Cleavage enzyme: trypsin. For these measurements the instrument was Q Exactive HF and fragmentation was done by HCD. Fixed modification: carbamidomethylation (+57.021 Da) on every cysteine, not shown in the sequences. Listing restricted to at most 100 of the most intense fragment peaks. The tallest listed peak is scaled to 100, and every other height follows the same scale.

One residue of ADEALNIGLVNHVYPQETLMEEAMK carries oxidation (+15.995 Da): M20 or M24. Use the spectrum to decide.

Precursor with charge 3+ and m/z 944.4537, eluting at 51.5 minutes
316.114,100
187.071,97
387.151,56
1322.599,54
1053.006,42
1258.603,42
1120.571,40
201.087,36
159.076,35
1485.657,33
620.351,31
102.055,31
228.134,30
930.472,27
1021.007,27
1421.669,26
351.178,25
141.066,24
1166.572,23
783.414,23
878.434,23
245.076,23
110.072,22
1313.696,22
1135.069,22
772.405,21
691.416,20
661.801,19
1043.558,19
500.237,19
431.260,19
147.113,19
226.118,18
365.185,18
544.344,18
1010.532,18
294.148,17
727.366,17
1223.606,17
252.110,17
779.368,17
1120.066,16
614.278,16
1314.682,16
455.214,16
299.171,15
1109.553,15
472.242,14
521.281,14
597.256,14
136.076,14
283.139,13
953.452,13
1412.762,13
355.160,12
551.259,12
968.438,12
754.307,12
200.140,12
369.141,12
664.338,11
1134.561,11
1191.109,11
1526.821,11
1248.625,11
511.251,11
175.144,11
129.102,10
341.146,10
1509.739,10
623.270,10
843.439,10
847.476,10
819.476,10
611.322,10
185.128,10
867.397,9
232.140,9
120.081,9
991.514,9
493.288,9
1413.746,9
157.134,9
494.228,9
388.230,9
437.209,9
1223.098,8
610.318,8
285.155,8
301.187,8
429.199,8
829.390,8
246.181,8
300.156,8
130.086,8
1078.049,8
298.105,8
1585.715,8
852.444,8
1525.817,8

A modification at M24 accounts for y2 at 294.148, y3 at 365.185 and y5 at 623.270, whereas one at M20 does not. The residue carrying it is M24: ADEALNIGLVNHVYPQETLMEEAM(+15.99)K.

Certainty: 99%
Peak annotations: Imm-E at 102.055, Imm-H at 110.072, y1-H2O at 129.102, y1-NH3 at 130.086, Imm-Y at 136.076, y1 at 147.113, a2 at 159.076, b2 at 187.071, int NIG at 285.155, y2 at 294.148, b3-H2O at 298.105, int ALN at 299.171, y3-CH4SO at 301.187, b3 at 316.114, int VNH at 351.178, int PQE at 355.160, y3 at 365.185, b4-H2O at 369.141, b4 at 387.151, int DEAL at 429.199, a5 at 472.242, y4 at 494.228, b5 at 500.237, b6-NH3 at 597.256, b6 at 614.278, y5 at 623.270, y11²⁺ at 661.801, b7 at 727.366, y6 at 754.307, y7 at 867.397, y8 at 968.438, y18-CH4SO²⁺ at 1021.007, y18²⁺ at 1053.006, y19²⁺ at 1109.553, y20²⁺ at 1166.572, y21-CH4SO²⁺ at 1191.109, y21²⁺ at 1223.098, y21²⁺ M+1 at 1223.606, y11-CH4SO at 1258.603, y11 at 1322.599, y12-CH4SO at 1421.669, y12 at 1485.657